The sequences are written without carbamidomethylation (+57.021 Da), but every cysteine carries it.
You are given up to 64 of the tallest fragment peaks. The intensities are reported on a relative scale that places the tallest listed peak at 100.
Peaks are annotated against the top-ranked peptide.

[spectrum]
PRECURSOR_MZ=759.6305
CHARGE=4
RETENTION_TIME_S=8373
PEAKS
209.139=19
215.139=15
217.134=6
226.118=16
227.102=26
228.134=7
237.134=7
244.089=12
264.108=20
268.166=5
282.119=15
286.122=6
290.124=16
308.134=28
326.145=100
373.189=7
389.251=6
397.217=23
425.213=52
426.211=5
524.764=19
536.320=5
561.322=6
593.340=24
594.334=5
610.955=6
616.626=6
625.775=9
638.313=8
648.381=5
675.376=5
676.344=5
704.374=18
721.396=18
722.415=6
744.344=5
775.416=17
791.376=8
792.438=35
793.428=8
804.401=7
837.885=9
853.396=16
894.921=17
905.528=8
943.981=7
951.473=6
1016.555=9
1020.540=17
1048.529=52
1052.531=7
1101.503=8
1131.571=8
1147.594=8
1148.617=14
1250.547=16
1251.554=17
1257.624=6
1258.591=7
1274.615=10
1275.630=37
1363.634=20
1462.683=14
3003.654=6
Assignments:
mz,ion
389.25,y3
536.32,y4
593.34,y5
721.40,y6
792.44,y7
905.53,y8
1020.54,y9
1148.62,y10
943.98,y16++
1257.62,y22++
326.15,b3
425.21,b4
894.92,b16++
704.37,y6-NH3
775.42,y7-NH3
1131.57,y10-NH3
1048.53,y18-H2O++
308.13,b3-H2O
397.22,a4
209.14,int. HV-CO
228.13,int. QV
237.13,int. HV
Candidate: STHVPVGEDQVQ(deam)HMELVQDLAQGFNKK (confidence 45%); or STHVPVGEDQVQHMELVQDLAQGFNKK isolated at M+1 (confidence 40%); or STHVPVGEDQ(deam)VQHMELVQDLAQGFNKK (confidence 5%)
Source protein: Tryptophan--tRNA ligase, mitochondrial (WARS2, Q9UGM6); Neutral mass: 3034.493 Da

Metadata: Species of origin: Homo sapiens. Recorded for this sample: material: colon mucosa biopsy; clinical group: rheumatoid arthritis, gastrointestinal healthy; method: label-free LC-MS/MS, Q Exactive Plus, positive DDA. The peptides come from proteins digested with trypsin. Fragmentation was carried out by HCD.